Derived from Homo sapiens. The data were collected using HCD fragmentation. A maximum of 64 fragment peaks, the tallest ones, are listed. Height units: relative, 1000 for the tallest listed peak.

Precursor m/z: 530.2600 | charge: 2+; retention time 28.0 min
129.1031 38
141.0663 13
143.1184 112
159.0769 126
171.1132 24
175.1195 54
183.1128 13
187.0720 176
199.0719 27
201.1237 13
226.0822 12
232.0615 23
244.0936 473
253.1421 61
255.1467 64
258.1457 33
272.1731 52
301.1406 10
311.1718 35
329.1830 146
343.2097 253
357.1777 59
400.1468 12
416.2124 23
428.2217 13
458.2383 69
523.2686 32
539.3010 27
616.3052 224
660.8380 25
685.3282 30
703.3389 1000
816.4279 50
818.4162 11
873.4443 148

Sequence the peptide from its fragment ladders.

A precursor at m/z 530.2600 with charge 2+ means a neutral mass of 1058.505 Da.

In the y series, reading runs from the C-terminus and begins at water plus a proton (19.018):
y1 175.1195: +156.1017 = R
y2 272.1731: +97.0536 = P
y3 343.2097: +71.0366 = A
y4 458.2383: +115.0286 = D
y6 616.3052: +158.0669 = possibly A + S, or G + T (order not shown)
y7 703.3389: +87.0337 = S
y8 816.4279: +113.0890 = L/I
y9 873.4443: +57.0164 = G
From the end of the y ladder to the whole peptide (MH+): 186.07 = possibly W, or A + D, or E + G (order not shown)

b series | from N-terminus | start H+ (1.007):
b 187.0720: +186.0647 = possibly W, or A + D, or E + G (order not shown)
b 244.0936: +57.0216 = G
b 357.1777: +113.0841 = L/I

The steps fix {186.0647}GLS{158.0669}DAPR, where a mass stands for residues that they leave open. L stands for leucine or isoleucine, which have the same mass.

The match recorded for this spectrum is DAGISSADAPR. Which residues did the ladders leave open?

DA accounts for the 186.0647 gap (calc. 186.064).
SA accounts for the 158.0669 gap (calc. 158.069).
The peptide's calculated mass is 1058.499 Da.

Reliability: confident
Annotated peaks: 175.1195 y1; 272.1731 y2; 343.2097 y3; 458.2383 y4; 616.3052 y6; 703.3389 y7; 816.4279 y8; 873.4443 y9; 187.0720 b2; 244.0936 b3; 357.1777 b4; 255.1467 y2-NH3; 685.3282 y7-H2O; 428.2217 y9-H2O^2; 226.0822 b3-H2O; 159.0769 a2; 329.1830 a4; 143.1184 int(GI-CO); 171.1132 int(GI); 183.1128 int(IS-H2O); 201.1237 int(IS); 258.1457 int(GIS)